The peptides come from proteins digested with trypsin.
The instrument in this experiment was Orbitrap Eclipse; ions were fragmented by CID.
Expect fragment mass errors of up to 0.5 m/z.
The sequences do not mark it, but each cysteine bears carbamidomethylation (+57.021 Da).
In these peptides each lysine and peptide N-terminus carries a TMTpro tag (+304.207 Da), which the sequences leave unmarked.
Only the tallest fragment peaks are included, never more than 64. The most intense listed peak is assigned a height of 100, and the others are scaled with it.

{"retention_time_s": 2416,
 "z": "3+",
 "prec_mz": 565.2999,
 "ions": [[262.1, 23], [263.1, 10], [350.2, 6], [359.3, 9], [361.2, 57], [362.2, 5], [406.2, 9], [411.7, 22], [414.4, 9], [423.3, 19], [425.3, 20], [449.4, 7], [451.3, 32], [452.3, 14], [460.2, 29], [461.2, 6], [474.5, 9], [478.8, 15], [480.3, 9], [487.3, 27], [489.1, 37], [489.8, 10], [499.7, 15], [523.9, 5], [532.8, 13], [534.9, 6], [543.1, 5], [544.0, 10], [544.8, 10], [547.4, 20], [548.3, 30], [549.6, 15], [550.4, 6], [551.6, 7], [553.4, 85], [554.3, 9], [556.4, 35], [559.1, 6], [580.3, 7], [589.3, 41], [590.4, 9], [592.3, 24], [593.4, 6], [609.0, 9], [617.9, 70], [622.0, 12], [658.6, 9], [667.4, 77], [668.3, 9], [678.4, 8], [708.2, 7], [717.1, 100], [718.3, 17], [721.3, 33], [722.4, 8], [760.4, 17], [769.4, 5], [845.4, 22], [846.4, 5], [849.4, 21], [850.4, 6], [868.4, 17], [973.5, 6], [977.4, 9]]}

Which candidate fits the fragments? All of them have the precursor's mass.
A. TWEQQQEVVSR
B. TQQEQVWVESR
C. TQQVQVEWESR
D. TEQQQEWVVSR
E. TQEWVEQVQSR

Result: A, TWEQQQEVVSR. b and y ions that find a matching peak: 16 for A, 5 for B, 3 for C, 7 for D and 7 for E.

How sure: confident
Peaks accounted for:
y2 262.1
y6-H2O++ 350.2
y6++ 359.3
y3 361.2
y3 isotope 362.2
b1 406.2
y7-H2O++ 414.4
y7++ 423.3
y4 460.2
y4 isotope 461.2
b5-H2O++ 480.3
y8++ 487.3
b5++ 489.1
b6++ 553.4
y5 589.3
y5 isotope 590.4
b2 592.3
b2 isotope 593.4
b7-H2O++ 609.0
b7++ 617.9
b8++ 667.4
b9++ 717.1
b3 721.3
b3 isotope 722.4
b10++ 760.4
y7 845.4
y7 isotope 846.4
b4 849.4
b4 isotope 850.4
y8 973.5
b5 977.4